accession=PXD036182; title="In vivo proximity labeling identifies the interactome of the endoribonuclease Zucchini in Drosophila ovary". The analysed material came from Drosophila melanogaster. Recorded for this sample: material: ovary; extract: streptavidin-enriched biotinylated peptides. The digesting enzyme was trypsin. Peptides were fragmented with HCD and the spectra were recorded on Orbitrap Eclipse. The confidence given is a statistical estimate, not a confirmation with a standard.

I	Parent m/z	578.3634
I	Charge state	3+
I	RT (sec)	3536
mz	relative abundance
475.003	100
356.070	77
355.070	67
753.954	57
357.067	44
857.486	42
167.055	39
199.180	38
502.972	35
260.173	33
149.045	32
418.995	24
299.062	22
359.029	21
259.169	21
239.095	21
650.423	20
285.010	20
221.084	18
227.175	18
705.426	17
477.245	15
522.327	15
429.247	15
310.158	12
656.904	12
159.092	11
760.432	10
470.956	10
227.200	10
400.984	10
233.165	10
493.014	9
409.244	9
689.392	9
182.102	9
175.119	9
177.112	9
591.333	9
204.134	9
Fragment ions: 204.13 -> y2 +GK, 477.25 -> y4 +WS, 689.39 -> y6 +VL, 760.43 -> y7 +A, 857.49 -> y8 +P, 429.25 -> y8++, 656.90 -> y12++, 705.43 -> y13++ +P, 753.95 -> y14++ +P, 502.97 -> y14+++, 227.18 -> b2 +LL, 522.33 -> b5 +PPT, 199.18 -> a2, 409.24 -> int LPPT, 650.42 -> int PPTILK, 159.09 -> imm. W
What it could be:
- LLPPTILKPAVLWSGK [0.99]
PTMs: none
Formula: C85H141N19O19
Theoretical neutral mass: 1732.0651 Da
Intensity explained: 34%
Backbone bonds with an ion: 9 of 15
Source protein: DNA-directed RNA polymerase I subunit RPA1 (RpI1, P91875)
Location: 647-662
Observed mass: 1732.068 Da